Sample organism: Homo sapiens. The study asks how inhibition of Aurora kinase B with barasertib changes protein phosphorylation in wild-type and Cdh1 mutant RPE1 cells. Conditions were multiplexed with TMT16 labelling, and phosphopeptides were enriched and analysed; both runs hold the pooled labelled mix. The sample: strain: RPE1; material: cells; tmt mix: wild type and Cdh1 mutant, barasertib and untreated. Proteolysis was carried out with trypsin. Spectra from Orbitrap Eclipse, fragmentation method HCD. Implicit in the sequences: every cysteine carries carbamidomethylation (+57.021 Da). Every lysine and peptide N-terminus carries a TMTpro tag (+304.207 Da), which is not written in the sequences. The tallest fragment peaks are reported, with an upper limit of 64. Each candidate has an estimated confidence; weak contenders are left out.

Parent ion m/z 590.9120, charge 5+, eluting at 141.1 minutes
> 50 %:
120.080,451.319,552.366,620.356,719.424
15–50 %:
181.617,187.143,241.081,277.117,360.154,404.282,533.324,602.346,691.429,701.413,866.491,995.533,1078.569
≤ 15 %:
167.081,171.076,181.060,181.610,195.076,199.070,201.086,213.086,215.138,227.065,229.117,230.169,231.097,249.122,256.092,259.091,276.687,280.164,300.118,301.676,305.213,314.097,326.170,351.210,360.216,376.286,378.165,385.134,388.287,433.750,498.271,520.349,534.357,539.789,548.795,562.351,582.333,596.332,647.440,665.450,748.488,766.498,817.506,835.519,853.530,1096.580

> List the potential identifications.
VESVFETLVEDSAEEESTLTK (near certain, 99%)

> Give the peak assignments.
120.080 [Imm-F] | 187.143 [int(TL-CO)] | 201.086 [int(AE)] | 213.086 [int(ET-H2O)] | 215.138 [int(TL)] | 229.117 [int(VE)] | 231.097 [int(ET)] | 241.081 [int(EE-H2O)] | 249.122 [int(FE-CO)] | 259.091 [int(EE)] | 276.687 [y2++] | 277.117 [int(FE)] | 305.213 [intact tag] | 360.154 [int(FET-H2O)] | 376.286 [a1] | 378.165 [int(FET)] | 404.282 [b1] | 451.319 [y1] | 533.324 [b2] | 534.357 [y2-H2O] | 552.366 [y2] | 602.346 [b3-H2O] | 620.356 [b3] | 647.440 [y3-H2O] | 665.450 [y3] | 691.429 [a4] | 701.413 [b4-H2O] | 719.424 [b4] | 748.488 [y4-H2O] | 766.498 [y4] | 835.519 [y5-H2O] | 853.530 [y5] | 866.491 [b5] | 995.533 [b6] | 1078.569 [b7-H2O] | 1096.580 [b7]

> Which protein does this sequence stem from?
Hypoxia up-regulated protein 1 (HYOU1, Q9Y4L1), residues 556 to 576.